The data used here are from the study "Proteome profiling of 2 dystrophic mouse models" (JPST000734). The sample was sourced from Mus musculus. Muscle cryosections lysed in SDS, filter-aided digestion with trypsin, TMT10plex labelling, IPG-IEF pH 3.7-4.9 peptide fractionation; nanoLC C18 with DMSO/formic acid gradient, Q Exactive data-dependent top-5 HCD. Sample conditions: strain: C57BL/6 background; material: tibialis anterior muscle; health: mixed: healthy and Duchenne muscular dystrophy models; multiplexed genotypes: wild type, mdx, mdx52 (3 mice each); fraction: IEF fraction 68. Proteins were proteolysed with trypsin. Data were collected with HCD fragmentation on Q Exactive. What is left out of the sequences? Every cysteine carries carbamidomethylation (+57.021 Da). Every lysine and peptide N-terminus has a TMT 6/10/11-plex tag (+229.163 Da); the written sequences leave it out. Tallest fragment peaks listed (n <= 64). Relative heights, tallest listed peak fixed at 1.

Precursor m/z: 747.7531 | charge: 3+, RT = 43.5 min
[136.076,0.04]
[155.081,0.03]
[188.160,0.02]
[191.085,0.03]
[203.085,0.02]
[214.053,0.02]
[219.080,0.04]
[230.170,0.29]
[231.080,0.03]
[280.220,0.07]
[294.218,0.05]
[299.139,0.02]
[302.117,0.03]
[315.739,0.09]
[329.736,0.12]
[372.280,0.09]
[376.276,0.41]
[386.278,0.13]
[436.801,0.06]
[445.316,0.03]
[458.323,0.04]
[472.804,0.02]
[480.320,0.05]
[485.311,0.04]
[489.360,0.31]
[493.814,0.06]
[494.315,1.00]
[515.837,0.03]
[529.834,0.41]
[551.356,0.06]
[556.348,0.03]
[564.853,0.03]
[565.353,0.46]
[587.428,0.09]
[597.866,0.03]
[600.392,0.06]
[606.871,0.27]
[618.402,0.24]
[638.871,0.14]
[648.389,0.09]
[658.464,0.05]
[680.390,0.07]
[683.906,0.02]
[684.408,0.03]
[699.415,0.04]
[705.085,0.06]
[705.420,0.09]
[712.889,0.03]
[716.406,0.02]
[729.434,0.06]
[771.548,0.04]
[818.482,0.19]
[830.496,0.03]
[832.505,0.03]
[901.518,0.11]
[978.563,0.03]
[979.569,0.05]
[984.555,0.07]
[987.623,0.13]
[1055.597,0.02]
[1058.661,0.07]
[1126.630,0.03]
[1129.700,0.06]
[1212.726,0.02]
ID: KAITDAAM[+15.9949]M[+15.9949]AEELK
Certainty: 99%
Other candidates: none
Mods: oxidation on M8 and oxidation on M9
Theoretical neutral mass: 2240.2365 Da
Error: +0.4 ppm
Intensity explained: 72%
Cleavages seen: 12 of 13
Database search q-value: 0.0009
Neutral mass: 2240.237 Da
Order not shown by the fragments: A10-E11
Assignments: 376.276 = y1+, 489.360 = y2+, 618.402 = y3+, 818.482 = y5+, 587.428 = b1+, 294.218 = b1++, 658.464 = b2+, 329.736 = b2++, 771.548 = b3+, 386.278 = b3++, 436.801 = b4++, 987.623 = b5+, 494.315 = b5++, 1058.661 = b6+, 529.834 = b6++, 1129.700 = b7+, 565.353 = b7++, 638.871 = b8++, 600.392 = y3-H2O+, 729.434 = y4-H2O+, 901.518 = y6-CH4SO+, 485.311 = b5-H2O++, 556.348 = b7-H2O++, 191.085 = internal AM[+15.9949]-CO, 219.080 = internal AM[+15.9949], 230.170 = tag ion